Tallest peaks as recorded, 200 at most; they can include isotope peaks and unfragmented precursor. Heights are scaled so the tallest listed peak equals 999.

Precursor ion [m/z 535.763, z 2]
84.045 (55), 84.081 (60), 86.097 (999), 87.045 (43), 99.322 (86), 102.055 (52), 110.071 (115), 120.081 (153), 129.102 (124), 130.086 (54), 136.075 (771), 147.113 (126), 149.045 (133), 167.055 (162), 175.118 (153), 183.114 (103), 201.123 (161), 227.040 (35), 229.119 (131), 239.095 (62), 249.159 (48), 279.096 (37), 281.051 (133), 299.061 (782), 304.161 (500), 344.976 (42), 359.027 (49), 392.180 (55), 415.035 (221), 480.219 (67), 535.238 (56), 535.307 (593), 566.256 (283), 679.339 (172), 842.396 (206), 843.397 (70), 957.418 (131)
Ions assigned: 175.118 -> y1 +R | 304.161 -> y2 +E | 566.256 -> y4 +FD | 679.339 -> y5 +L | 842.396 -> y6 +Y | 957.418 -> y7 +D | 229.119 -> b2 +LD | 392.180 -> b3 +Y | 201.123 -> a2 | 279.096 -> int(DY) | 84.045 -> imm(E-H2O) | 86.097 -> imm(L/I) | 102.055 -> imm(E) | 120.081 -> imm(F) | 136.075 -> imm(Y) | 843.397 -> y6 iso1
Hits:
- LDYLFDER: 99%
Modified residues: none | Calculated monoisotopic mass: 1069.5080 Da | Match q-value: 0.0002 | Source protein: SAGA complex/NuA4 acetyltransferase complex subunit TRA1 (TRA1, P38811) | Measured neutral mass: 1069.511 Da | Stretches of unproven order: F5-D6

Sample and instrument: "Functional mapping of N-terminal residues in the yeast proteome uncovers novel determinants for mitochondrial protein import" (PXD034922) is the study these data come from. The sample was prepared from Saccharomyces cerevisiae. The protease used was trypsin. Fragmentation was carried out by HCD, with Q Exactive as the instrument.